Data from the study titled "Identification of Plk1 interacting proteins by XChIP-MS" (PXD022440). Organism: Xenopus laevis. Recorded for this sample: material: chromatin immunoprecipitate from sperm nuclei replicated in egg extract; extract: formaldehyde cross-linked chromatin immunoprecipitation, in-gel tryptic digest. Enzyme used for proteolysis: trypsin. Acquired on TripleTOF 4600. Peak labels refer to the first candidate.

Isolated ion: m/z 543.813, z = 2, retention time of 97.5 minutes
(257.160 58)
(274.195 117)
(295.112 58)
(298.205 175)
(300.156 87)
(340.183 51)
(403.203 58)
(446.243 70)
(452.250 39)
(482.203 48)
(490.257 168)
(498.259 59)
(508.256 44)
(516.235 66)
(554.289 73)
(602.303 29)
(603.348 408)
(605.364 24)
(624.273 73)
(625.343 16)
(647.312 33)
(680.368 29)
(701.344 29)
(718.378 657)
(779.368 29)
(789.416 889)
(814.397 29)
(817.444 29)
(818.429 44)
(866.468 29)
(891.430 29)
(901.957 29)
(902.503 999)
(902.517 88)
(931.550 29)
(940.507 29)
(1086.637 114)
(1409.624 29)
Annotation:
- 490.26: y4
- 603.35: y5 +L
- 718.38: y6 +D
- 789.42: y7 +A
- 902.50: y8 +L
- 257.16: y2-NH3
- 701.34: y6-NH3
- 300.16: int(LAD)
Candidate sequences: {"AILADLSEVR": "99%"}
Calculated monoisotopic mass: 1085.6081 Da
Matched intensity: 68%
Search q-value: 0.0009